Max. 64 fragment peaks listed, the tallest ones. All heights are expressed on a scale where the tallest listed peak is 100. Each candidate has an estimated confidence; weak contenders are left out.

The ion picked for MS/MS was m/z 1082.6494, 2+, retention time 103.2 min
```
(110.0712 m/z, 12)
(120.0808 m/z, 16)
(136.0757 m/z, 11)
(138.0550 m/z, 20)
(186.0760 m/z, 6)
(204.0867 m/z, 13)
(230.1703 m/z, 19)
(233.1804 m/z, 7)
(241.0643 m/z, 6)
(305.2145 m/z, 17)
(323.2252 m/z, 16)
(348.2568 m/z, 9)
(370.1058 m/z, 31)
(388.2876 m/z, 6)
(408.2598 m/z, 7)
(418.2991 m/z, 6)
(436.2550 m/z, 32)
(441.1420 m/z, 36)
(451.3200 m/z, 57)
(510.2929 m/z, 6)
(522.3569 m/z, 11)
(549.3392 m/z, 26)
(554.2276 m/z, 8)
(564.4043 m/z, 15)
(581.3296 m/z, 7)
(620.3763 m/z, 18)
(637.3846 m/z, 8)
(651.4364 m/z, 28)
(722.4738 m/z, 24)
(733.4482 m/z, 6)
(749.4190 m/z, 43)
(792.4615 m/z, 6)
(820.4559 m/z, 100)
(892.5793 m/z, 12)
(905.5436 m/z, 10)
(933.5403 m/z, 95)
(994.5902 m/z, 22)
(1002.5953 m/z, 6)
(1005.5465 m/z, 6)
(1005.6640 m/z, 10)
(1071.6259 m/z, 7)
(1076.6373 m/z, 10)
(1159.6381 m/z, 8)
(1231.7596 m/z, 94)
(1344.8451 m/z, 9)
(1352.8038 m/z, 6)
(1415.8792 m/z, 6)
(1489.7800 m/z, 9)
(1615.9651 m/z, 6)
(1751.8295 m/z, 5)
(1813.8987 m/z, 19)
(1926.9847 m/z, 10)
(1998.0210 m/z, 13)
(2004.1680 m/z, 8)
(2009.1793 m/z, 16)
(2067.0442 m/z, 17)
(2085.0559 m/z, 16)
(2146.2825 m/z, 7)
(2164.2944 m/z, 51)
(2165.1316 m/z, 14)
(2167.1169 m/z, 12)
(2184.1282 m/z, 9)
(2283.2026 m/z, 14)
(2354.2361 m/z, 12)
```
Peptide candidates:
1) (tmtpro)-MIAEAIPELK(ac)ASIK(tmtpro): highly likely
Formula: C86[13C]14H172N18[15N]4O27S; Calculated monoisotopic mass: 2163.2834 Da; Order taken from the database: P7-E8
Identified fragments: 451.32 = y1, 564.40 = y2, 651.44 = y3, 722.47 = y4, 892.58 = y5, 1005.66 = y6, 1231.76 = y8, 1344.85 = y9, 1415.88 = y10, 1615.97 = y12, 436.26 = b1, 549.34 = b2, 620.38 = b3, 749.42 = b4, 820.46 = b5, 933.54 = b6, 1159.64 = b8, 408.26 = a1, 792.46 = a5, 905.54 = a6, 2164.29 = p, 510.29 = PELK(ac) internal, 581.33 = PELK(ac)A internal, 305.21 = intact tag

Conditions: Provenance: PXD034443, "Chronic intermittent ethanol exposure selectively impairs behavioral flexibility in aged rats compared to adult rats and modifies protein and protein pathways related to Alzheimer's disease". Source species: Rattus norvegicus. Experimental condition: material: hippocampus; time: young adult (8 weeks old at start); tmt mix: ethanol gavage and water gavage rats; fraction: 9. Enzyme: trypsin. The experiment used Q Exactive HF as its mass spectrometer.